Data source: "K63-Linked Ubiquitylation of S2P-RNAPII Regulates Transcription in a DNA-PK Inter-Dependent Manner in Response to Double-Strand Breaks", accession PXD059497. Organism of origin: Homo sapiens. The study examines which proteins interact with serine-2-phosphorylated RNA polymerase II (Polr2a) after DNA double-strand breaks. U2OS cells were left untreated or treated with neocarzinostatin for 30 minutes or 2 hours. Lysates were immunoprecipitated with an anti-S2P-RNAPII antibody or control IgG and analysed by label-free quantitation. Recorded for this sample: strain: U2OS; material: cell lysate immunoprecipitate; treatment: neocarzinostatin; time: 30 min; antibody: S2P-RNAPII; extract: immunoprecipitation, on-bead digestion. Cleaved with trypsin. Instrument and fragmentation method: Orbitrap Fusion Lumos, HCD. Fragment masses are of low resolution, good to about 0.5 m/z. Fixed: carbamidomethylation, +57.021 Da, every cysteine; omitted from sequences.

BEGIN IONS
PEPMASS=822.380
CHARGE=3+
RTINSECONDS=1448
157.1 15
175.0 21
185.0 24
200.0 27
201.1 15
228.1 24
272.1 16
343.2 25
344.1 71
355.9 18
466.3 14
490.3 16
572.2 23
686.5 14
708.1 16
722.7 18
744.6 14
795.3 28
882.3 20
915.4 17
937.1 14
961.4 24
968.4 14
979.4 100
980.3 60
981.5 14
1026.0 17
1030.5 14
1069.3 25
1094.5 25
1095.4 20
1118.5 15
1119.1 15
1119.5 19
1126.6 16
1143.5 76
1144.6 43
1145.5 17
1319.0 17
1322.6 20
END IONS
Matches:
* AVSRKDEELDPMDPSSYSDAPR (high)
Modifications: none | Molecular formula: C102H161N29O40S | Theoretical neutral mass: 2464.1176 Da | Explained intensity: 56% | Protein match: Polyglutamine-binding protein 1 (PQBP1, O60828) | Order not shown by the fragments: A1-E8, L9-D10, P11-M12, S16-D19
Fragment ions: 175.0 y1 | 272.1 y2 | 343.2 y3 | 795.3 y7 | 882.3 y8 | 979.4 y9 | 1094.5 y10 | 1322.6 y12 | 915.4 b8 | 1143.5 b10 | 572.2 b10++ | 686.5 b12++ | 157.1 y1-H2O | 1126.6 b10-NH3 | 961.4 y9-H2O or b17++ | 980.3 y9 M+1 | 1095.4 y10 M+1 | 1144.6 b10 M+1